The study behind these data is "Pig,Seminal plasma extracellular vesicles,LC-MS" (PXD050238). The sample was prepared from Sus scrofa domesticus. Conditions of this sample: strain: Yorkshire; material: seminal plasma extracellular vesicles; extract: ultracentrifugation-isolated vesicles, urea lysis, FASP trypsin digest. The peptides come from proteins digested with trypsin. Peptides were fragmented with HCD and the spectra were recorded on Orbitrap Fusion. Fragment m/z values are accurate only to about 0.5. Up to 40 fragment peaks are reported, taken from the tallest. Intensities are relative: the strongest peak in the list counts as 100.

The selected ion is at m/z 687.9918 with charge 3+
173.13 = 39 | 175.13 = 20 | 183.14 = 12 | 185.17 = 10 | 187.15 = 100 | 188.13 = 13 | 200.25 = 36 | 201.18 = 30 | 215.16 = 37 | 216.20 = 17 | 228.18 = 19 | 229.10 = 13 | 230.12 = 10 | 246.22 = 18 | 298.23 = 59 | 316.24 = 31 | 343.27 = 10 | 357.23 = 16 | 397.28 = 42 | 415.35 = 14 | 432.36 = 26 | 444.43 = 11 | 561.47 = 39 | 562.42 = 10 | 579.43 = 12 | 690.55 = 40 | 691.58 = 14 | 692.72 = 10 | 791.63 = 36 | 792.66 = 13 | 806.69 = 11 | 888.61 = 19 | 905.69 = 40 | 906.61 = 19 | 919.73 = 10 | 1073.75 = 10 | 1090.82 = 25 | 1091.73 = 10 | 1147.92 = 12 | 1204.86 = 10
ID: DVTVLDNTNGQNTEEWAR, 99%
Modifications: none
Elemental formula: C85H132N26O34
Share of listed intensity explained: 71%
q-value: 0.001
Observed mass: 2060.954 Da
Order not fixed by the main ion series: D1-V2, L5-T8, G10-Q11
Assigned peaks: 175.13 [y1], 246.22 [y2], 432.36 [y3], 561.47 [y4], 690.55 [y5], 791.63 [y6], 905.69 [y7], 1090.82 [y9], 1204.86 [y10], 215.16 [b2], 316.24 [b3], 415.35 [b4], 579.43 [b11^2], 228.18 [y2-H2O], 888.61 [y7-NH3], 298.23 [b3-H2O], 397.28 [b4-H2O], 187.15 [a2], 562.42 [y4 13C], 691.58 [y5 13C], 792.66 [y6 13C], 906.61 [y7 13C], 1091.73 [y9 13C]